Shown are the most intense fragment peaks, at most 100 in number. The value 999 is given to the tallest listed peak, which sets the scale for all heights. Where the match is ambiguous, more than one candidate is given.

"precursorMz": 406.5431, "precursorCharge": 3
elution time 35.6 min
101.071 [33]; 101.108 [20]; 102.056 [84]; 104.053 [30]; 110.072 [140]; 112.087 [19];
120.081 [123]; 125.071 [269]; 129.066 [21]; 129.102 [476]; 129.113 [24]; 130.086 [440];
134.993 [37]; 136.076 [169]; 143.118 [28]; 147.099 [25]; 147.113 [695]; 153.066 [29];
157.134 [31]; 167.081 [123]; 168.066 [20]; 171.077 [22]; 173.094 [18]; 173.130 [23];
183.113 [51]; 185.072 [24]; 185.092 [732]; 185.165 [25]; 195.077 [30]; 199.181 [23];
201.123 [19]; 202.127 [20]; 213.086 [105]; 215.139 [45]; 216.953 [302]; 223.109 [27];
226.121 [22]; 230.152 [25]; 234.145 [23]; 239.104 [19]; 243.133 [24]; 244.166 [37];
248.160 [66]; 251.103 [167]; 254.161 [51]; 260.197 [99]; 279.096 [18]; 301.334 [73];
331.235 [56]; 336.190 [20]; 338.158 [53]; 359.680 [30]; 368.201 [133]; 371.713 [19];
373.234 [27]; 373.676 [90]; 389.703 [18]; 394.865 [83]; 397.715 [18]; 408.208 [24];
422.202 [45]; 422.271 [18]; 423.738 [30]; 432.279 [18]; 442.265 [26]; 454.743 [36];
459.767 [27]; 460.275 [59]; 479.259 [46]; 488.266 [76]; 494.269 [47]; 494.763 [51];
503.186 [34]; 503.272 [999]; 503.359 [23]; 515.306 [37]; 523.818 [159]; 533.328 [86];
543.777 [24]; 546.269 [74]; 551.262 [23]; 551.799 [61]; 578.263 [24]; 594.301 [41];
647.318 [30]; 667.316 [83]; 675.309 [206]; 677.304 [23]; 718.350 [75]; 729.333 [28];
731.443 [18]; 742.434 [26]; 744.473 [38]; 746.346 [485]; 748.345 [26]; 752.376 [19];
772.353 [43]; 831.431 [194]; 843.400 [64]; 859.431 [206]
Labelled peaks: 101.108 Imm-K; 102.056 Imm-E; 112.087 Imm-R-NH3; 129.102 y(1)-H2O; 129.113 Imm-R; 130.086 y(1)-NH3; 136.076 Imm-Y; 147.113 y(1); 185.092 a(2); 195.077 b(2)-H2O; 213.086 b(2); 260.197 y(2); 331.235 y(3); 368.201 y(9)+++; 442.265 y(4)-H2O; 454.743 y(7)++; 460.275 y(4); 494.269 y(8)-H2O++; 494.763 y(8)-NH3++; 503.272 y(8)++; 546.269 internal PRYE; 551.799 y(9)++; 675.309 internal PRYEE; 746.346 internal PRYEEA; 752.376 y(6)
Best candidate: DPPRYEEAIK [0.99]
Modifications: none | Molecular formula: C54H84N14O18 | Species: Mus musculus | Neutral mass: 1216.607 Da | Order not shown by the fragments: Y5-E6

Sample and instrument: The sample comes from Mus musculus. The sample: strain: C57BL/10J; extract: SDS lysate, MED FASP LysC and trypsin digest. The protease here was trypsin. The instrument in this experiment was Q Exactive HF; ions were fragmented by HCD.